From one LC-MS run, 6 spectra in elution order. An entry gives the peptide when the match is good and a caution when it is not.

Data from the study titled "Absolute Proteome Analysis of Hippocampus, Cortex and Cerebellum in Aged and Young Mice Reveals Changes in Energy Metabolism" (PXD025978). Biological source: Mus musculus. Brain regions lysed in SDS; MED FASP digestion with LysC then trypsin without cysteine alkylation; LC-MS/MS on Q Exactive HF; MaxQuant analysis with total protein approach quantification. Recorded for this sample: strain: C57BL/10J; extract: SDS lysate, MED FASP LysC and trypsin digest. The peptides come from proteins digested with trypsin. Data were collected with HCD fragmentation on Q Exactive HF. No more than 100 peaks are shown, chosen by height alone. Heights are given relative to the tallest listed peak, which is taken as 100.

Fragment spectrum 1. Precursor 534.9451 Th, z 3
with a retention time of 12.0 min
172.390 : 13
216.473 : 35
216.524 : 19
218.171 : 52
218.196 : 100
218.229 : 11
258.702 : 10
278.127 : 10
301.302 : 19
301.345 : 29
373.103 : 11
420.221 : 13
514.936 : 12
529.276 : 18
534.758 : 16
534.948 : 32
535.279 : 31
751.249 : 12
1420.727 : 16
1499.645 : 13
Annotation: nothing assigned
Candidate sequences: no peptide assigned

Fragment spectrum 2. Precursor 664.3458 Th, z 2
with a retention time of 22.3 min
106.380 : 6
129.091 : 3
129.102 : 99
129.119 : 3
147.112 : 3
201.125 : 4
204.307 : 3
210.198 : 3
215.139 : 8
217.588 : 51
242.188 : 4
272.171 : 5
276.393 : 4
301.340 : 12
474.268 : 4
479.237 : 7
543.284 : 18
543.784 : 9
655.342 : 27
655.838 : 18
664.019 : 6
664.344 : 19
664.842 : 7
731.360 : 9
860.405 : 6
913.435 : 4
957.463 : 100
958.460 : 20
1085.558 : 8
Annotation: 957.463 is y8, 655.342 is parent-H2O(2+), 958.460 is y8 isotope, 664.344 is parent(2+), 543.284 is y9(2+), 655.838 is parent-H2O(2+) isotope, 543.784 is y9(2+) isotope, 731.360 is y6, 1085.558 is y9, 215.139 is a2, 479.237 is y8(2+), 664.842 is parent(2+) isotope, 860.405 is y7, 272.171 is y2, 474.268 is y4, 242.188 is int(LK)
Candidate sequences:
1. ELKPEQETTPR [very strong]
Theoretical neutral mass: 1326.6779 Da; Mass error: -0.7 ppm; Cleavages seen: 6 of 10; From protein: Band 4.1-like protein 1 (Epb41l1, Q9Z2H5); Residues: 481-491; Taxon: Mus musculus

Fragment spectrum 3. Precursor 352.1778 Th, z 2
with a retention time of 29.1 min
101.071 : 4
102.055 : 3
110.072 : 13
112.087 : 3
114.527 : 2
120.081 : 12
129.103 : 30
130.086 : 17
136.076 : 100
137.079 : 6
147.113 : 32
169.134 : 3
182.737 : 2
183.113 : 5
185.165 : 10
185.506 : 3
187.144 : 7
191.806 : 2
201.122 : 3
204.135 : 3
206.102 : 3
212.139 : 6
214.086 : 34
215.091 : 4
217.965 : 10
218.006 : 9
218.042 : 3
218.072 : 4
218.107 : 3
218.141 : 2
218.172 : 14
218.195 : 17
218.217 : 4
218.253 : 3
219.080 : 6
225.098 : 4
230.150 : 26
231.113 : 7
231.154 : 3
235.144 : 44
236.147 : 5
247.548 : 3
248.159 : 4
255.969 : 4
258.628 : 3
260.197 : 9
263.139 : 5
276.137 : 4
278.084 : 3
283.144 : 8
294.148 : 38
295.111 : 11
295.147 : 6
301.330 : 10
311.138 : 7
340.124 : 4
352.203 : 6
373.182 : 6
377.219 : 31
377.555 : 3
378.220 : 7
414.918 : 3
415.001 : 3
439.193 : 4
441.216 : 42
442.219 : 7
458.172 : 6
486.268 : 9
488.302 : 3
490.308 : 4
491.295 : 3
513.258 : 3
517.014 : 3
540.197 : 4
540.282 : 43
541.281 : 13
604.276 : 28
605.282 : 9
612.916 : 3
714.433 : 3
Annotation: nothing assigned
Candidate sequences: not identified

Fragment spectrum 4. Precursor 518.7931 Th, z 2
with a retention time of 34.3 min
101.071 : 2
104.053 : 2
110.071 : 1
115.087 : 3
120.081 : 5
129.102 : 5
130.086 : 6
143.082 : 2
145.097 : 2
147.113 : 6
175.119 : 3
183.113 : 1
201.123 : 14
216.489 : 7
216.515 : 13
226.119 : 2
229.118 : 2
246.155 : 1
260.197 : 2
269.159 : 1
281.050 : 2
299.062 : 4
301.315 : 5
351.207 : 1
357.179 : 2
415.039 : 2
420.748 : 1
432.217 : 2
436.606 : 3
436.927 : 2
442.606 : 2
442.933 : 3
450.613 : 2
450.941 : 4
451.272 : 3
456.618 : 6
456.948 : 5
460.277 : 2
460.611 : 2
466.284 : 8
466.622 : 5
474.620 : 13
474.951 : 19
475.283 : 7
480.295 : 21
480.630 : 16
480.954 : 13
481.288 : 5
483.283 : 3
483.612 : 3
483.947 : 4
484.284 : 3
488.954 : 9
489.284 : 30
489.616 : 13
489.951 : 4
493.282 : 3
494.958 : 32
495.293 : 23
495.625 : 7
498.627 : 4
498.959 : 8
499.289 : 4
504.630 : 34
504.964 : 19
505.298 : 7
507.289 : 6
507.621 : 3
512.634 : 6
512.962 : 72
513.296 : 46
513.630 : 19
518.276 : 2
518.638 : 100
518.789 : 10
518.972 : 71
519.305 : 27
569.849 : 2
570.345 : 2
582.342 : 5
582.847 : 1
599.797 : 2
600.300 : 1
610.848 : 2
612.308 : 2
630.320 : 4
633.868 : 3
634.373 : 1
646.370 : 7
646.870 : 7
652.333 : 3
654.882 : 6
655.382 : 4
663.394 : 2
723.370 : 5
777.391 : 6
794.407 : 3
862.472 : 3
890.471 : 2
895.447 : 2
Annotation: nothing assigned
Candidate sequences: unknown

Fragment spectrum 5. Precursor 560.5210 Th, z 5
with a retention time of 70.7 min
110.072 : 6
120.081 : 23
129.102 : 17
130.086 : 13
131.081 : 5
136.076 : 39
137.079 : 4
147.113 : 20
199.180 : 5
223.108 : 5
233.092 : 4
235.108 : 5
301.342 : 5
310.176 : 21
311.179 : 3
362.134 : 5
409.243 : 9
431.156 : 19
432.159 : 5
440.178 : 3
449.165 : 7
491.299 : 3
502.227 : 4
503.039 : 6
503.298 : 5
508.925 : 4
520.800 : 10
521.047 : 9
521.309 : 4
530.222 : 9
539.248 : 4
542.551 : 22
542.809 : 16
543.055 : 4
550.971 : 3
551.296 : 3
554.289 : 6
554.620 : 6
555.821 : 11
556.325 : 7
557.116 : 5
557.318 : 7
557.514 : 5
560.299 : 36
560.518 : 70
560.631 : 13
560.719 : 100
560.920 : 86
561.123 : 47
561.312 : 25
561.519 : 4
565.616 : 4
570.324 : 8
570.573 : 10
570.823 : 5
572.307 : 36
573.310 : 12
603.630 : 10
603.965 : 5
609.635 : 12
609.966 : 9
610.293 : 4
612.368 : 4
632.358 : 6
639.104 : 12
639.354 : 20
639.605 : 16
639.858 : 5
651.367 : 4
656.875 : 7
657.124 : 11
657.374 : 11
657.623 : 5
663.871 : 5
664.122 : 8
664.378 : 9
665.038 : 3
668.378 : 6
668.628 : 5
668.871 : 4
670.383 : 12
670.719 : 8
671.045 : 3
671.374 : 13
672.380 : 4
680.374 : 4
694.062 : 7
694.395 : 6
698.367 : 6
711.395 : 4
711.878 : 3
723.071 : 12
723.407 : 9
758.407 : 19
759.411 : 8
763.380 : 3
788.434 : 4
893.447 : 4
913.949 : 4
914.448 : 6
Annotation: nothing assigned
Candidate sequences: none found

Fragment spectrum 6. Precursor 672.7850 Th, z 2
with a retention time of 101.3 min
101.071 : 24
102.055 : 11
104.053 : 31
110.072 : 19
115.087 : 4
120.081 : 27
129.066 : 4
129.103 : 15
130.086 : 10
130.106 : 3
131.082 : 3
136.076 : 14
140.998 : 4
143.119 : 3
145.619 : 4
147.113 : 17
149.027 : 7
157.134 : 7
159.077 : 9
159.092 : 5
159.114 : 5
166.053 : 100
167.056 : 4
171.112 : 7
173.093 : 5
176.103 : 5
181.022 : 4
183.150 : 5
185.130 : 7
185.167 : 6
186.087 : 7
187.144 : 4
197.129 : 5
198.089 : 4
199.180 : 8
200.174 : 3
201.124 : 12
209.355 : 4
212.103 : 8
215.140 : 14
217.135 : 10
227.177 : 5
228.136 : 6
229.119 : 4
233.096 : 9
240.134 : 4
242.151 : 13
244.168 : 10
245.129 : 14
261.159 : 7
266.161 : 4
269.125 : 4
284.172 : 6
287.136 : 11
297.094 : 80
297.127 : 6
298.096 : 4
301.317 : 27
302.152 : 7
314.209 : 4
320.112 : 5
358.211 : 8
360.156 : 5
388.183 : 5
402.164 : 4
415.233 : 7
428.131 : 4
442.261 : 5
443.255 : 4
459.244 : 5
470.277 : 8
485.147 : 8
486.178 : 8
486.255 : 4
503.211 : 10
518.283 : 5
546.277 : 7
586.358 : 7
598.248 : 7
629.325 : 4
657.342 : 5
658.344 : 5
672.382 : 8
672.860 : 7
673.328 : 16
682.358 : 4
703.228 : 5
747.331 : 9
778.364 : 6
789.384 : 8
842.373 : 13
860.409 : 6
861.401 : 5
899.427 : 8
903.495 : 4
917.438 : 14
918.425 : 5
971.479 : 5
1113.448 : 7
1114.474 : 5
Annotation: nothing assigned
Candidate sequences: no confident match